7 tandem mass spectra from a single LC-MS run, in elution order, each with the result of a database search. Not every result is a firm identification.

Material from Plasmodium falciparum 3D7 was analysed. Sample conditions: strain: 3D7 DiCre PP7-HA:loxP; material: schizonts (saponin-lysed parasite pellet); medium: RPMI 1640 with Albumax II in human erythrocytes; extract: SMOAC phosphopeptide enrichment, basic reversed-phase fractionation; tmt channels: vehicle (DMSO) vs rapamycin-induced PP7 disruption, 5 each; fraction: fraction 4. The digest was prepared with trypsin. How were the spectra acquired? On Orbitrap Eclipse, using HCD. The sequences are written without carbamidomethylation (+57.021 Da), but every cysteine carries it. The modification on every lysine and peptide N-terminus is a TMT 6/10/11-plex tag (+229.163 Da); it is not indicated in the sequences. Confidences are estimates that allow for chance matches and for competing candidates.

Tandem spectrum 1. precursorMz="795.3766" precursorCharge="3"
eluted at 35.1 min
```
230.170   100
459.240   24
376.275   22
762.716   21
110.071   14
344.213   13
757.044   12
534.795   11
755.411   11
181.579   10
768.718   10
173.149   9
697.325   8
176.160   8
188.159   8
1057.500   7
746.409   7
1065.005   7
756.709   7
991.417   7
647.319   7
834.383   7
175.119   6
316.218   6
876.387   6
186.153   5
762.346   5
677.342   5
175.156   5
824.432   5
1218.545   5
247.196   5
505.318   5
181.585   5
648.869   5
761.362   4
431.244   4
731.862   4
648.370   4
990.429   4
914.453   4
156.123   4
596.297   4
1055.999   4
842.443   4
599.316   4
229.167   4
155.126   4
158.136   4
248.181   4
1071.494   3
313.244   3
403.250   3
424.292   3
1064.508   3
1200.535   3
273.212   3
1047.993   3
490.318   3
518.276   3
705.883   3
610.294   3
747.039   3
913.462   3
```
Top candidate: NDHKDESS(ph)VHSFNSSR
Assignment confidence: 60%
Other contenders: NDHKDES(ph)SVHSFNSSR, probability 30%
Matched peaks (first sequence):
  110.071 H immonium
  175.119 y1
  230.170 cleaved tag
  316.218 a1
  344.213 b1
  431.244 a2
  459.240 b2
  534.795 b5²⁺
  596.297 b3
  599.316 b6²⁺
  610.294 y5
  677.342 b8-H3PO4²⁺
  697.325 y6
  762.716 p-H3PO4³⁺
  834.383 y7
  914.453 y14-H3PO4²⁺
  1218.545 y11-H3PO4

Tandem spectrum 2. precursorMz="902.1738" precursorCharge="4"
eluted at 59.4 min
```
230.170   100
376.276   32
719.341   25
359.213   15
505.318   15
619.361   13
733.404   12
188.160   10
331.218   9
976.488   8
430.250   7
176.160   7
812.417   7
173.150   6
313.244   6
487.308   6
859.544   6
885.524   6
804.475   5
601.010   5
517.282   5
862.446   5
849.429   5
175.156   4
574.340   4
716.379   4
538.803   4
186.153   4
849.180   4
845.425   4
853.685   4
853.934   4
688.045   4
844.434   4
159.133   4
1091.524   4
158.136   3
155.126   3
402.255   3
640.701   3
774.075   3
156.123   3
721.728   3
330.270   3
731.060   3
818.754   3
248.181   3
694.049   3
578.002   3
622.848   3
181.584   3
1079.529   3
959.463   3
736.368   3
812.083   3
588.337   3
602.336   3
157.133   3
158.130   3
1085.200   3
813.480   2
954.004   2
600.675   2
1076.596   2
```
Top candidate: EASSDKVS(ph)KES(ph)FNEEDNENNEK
Assignment confidence: 99%
Matched peaks:
  230.170 cleaved tag
  331.218 a1
  359.213 b1
  376.276 y1
  402.255 a2
  430.250 b2
  487.308 y2-H2O
  505.318 y2
  517.282 b3
  538.803 b6²⁺
  588.337 b7²⁺
  602.336 y3-NH3
  619.361 y3
  622.848 b8-H3PO4²⁺
  716.379 y4-NH3
  719.341 b5
  733.404 y4
  844.434 y5-H2O
  845.425 y5-NH3
  862.446 y5
  959.463 y6-NH3
  976.488 y6
  1076.596 b6
  1091.524 y7

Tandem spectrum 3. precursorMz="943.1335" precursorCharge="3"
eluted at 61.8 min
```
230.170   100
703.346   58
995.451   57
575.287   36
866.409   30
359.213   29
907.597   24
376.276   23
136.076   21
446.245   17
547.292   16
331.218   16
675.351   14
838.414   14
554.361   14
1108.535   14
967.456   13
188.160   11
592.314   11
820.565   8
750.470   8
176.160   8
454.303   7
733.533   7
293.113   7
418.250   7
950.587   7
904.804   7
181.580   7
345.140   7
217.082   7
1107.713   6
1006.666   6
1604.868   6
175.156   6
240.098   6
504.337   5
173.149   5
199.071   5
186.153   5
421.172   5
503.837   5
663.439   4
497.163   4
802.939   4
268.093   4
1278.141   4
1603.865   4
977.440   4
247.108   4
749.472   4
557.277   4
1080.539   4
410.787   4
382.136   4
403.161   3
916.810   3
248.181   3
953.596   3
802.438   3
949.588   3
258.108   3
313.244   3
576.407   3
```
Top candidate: ESEQYEISS(ph)ENDTVSSKK
Assignment confidence: 50%
Other contenders: ESEQYEIS(ph)SENDTVSSKK, probability 50%
Matched peaks (first sequence):
  136.076 Y immonium
  199.071 int. SE-H2O
  217.082 int. SE
  230.170 cleaved tag
  240.098 int. EQ-H2O
  258.108 int. EQ
  293.113 int. YE
  331.218 a1
  345.140 int. SEQ
  359.213 b1
  376.276 y1
  403.161 int. EQY-H2O
  410.787 y3²⁺
  418.250 a2
  421.172 int. EQY
  446.245 b2
  454.303 y4²⁺
  497.163 int. EISS(ph)
  503.837 y5²⁺
  504.337 y5²⁺ 13C
  547.292 a3
  554.361 y6²⁺
  557.277 b3-H2O
  575.287 b3
  675.351 a4
  703.346 b4
  733.533 y2
  820.565 y3
  838.414 a5
  866.409 b5
  907.597 y4
  967.456 a6
  977.440 b6-H2O
  995.451 b6
  1006.666 y5
  1080.539 a7
  1107.713 y6
  1108.535 b7

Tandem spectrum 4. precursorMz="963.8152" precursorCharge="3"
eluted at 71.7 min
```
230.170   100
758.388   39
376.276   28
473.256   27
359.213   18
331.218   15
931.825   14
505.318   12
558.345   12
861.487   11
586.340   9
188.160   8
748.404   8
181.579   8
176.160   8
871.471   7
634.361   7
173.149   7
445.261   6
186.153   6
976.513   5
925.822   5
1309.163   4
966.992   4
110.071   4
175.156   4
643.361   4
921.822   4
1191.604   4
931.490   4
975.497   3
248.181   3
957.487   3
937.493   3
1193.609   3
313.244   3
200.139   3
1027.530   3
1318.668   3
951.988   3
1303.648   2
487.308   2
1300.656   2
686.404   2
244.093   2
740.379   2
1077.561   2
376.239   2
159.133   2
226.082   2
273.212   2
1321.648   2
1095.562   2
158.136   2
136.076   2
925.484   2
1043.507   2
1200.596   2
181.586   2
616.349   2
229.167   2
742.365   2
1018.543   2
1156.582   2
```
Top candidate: ENIGDISS(ph)SKENTDINEEK
Assignment confidence: 40%
Other contenders: ENIGDIS(ph)SSKENTDINEEK, probability 40%; ENIGDISSS(ph)KENTDINEEK, probability 20%
Matched peaks (first sequence):
  226.082 int. EN-H2O
  230.170 cleaved tag
  244.093 int. EN
  331.218 a1
  359.213 b1
  376.276 y1
  445.261 a2
  473.256 b2
  487.308 y2-H2O
  505.318 y2
  558.345 a3
  586.340 b3
  616.349 y3-H2O
  634.361 y3
  643.361 b4
  740.379 b5-H2O
  748.404 y4
  758.388 b5
  861.487 y5
  871.471 b6
  976.513 y6
  1027.530 b8-H3PO4
  1077.561 y7
  1191.604 y8

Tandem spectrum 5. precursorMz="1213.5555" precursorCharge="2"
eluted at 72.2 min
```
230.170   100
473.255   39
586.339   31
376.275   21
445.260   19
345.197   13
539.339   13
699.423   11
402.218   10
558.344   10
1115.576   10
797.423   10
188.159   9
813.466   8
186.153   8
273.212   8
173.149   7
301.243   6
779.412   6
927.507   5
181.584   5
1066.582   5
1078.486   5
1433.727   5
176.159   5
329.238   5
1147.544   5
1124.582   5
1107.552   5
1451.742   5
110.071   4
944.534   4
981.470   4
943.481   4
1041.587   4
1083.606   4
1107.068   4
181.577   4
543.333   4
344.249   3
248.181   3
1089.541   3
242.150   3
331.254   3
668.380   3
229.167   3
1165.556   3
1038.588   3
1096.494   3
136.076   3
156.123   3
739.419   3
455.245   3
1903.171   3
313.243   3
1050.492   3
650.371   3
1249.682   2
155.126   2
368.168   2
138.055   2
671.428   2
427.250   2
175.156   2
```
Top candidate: DGAIINNRPS(ph)S(ph)DEEYK
Assignment confidence: 99%
Matched peaks:
  136.076 Y immonium
  230.170 cleaved tag
  242.150 int. GAI
  345.197 b1
  376.275 y1
  402.218 b2
  445.260 a3
  455.245 b3-H2O
  473.255 b3
  539.339 y2
  558.344 a4
  586.339 b4
  650.371 y3-H2O
  668.380 y3
  671.428 a5
  699.423 b5
  779.412 y4-H2O
  797.423 y4
  813.466 b6
  927.507 b7
  981.470 y6-H3PO4
  1066.582 b8-NH3
  1083.606 b8
  1249.682 b10-H3PO4

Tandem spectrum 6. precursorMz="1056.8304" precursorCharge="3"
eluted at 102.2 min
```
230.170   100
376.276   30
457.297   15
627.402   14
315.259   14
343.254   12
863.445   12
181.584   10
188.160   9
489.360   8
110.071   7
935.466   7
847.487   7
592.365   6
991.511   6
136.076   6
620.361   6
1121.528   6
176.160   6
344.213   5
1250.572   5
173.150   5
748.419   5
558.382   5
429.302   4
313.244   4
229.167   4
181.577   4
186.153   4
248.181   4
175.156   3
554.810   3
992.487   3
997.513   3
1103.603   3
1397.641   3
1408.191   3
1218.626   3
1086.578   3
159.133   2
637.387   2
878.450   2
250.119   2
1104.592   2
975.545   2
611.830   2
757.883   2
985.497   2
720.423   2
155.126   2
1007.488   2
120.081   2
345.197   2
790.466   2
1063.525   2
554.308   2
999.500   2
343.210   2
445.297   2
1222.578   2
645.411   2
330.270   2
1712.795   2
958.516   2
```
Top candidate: INYQDEEEFKDQQGY(ph)SS(ph)IK
Assignment confidence: 65%
Other contenders: INYQDEEEFKDQQGY(ph)S(ph)SIK, probability 20%; INYQDEEEFKDQQGYS(ph)S(ph)IK, probability 10%
Matched peaks (first sequence):
  120.081 F immonium
  136.076 Y immonium
  230.170 cleaved tag
  315.259 a1
  343.254 b1
  376.276 y1
  429.302 a2
  457.297 b2
  489.360 y2
  558.382 y3-H3PO4
  592.365 a3
  620.361 b3
  645.411 y4-H3PO4
  720.423 a4
  748.419 b4
  863.445 b5
  935.466 b11²⁺
  992.487 b6
  999.500 b12²⁺
  1063.525 b13²⁺
  1121.528 b7
  1222.578 a8
  1250.572 b8
  1397.641 b9

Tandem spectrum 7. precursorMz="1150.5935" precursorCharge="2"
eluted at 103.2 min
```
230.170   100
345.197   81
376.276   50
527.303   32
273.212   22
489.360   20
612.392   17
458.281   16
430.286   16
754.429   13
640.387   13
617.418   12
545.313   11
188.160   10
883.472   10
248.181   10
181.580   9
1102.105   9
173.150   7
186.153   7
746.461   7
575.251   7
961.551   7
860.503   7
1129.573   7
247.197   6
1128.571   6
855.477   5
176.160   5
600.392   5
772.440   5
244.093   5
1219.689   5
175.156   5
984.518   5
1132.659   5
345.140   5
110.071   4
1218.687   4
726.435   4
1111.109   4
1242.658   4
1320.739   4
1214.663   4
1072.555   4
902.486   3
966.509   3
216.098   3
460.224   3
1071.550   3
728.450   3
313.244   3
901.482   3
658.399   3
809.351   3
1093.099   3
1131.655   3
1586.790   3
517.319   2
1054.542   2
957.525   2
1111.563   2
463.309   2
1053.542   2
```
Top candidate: DLSLNET(ph)SGLTNEQLK
Assignment confidence: 95%
Matched peaks:
  216.098 int. TN
  230.170 cleaved tag
  244.093 int. NE
  345.140 int. TNE
  345.197 b1
  376.276 y1
  430.286 a2
  458.281 b2
  489.360 y2
  517.319 a3
  527.303 b3-H2O
  545.313 b3
  600.392 y3-NH3
  617.418 y3
  640.387 b4-H2O
  658.399 b4
  728.450 y4-H2O
  746.461 y4
  754.429 b5-H2O
  772.440 b5
  860.503 y5
  883.472 b6-H2O
  901.482 b6
  961.551 y6
  984.518 b7-H3PO4
  1071.550 b8-H3PO4
  1072.555 b8-H3PO4 13C
  1128.571 b9-H3PO4
  1129.573 b9-H3PO4 13C
  1131.655 y8
  1218.687 y9
  1219.689 y9 13C